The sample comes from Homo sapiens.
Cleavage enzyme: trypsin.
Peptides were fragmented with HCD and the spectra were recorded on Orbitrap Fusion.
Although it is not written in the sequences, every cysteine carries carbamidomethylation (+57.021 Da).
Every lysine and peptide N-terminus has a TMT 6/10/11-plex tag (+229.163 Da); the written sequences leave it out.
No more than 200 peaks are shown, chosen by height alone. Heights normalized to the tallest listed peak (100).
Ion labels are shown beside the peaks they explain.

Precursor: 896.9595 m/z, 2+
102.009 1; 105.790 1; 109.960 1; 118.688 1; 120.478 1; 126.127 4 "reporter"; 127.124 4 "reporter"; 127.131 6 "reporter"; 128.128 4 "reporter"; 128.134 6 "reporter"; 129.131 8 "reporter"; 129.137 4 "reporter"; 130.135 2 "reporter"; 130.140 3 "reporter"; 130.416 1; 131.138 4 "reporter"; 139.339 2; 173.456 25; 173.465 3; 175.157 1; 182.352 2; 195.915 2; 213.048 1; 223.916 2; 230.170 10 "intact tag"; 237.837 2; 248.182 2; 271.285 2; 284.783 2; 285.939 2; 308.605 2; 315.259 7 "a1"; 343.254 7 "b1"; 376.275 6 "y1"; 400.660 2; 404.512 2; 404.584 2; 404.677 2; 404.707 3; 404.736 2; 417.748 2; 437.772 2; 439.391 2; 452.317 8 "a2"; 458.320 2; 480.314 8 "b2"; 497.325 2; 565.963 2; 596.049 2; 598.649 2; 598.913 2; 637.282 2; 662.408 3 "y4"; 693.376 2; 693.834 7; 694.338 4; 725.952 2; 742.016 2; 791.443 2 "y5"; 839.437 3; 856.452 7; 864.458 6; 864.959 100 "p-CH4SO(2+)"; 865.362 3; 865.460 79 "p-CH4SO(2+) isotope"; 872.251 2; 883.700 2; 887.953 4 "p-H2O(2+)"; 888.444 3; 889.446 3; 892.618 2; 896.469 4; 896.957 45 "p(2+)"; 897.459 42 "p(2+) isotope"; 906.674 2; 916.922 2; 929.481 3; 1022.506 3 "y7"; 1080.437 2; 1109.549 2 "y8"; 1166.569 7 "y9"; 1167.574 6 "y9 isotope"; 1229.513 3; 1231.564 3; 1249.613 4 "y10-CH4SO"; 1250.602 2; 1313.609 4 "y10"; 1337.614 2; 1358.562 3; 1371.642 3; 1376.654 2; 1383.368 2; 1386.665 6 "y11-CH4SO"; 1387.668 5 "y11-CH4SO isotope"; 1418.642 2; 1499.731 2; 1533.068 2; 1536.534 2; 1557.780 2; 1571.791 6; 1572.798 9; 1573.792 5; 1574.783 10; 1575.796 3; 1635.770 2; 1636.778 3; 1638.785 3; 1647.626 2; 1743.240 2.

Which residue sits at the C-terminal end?
Residue: lysine (K).

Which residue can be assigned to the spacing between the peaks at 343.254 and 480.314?
Observed difference: 137.060. Matching residue: histidine (H). Residue mass: 137.059.

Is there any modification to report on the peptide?
Yes. Mods: oxidation on M3.

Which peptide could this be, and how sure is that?
IHM[Oxidation]GSCAENTAK
Probability: 99%

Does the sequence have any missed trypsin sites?
No missed sites.

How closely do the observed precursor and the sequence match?
The computed m/z is 896.9579; the error is therefore +1.7 ppm.